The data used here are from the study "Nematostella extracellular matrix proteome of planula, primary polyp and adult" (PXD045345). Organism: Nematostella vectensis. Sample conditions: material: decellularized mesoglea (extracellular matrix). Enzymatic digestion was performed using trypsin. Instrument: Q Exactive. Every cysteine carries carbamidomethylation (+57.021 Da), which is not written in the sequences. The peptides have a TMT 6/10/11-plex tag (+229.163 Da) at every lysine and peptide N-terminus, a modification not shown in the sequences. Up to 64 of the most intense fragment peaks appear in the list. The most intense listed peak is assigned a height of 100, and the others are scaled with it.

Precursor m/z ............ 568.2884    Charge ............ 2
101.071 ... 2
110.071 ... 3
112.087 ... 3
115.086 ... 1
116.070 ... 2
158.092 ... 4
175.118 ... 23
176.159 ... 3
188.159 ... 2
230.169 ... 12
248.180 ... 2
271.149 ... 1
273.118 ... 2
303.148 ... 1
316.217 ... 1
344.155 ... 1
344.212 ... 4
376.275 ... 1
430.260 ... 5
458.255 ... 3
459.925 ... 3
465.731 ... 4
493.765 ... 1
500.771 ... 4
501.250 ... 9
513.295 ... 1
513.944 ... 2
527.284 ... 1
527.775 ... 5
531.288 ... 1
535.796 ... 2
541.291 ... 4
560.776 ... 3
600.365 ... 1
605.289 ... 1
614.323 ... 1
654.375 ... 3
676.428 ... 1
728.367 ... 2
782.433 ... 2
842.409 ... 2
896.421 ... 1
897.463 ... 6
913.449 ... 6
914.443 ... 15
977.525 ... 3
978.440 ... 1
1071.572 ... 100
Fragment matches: y1 (175.118) | y4 (531.288) | b1 (344.212) | b2 (458.255) | b3 (605.289) | y1-NH3 (158.092) | y2-NH3 (273.118) | y5-CH4SO (614.323) | y6-CH4SO (728.367) | b3-CH4SO (541.291) | b4-CH4SO (654.375) | b5-CH4SO (782.433) | b6-CH4SO (897.463) | a1 (316.217) | a2 (430.260) | imm(Q) (101.071) | imm(R-NH3) (112.087) | whole tag (230.169)
Possible peptides:
1. NNM[+15.9949]LQDR	0.98
Formula: C42[13C]4H79N14[15N]O16S
Precursor mass error: -2.8 ppm
Intensity explained: 30%
Bond coverage: 4 of 6
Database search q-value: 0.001
Measured neutral mass: 1134.562 Da
Order not shown by the fragments: L4-D6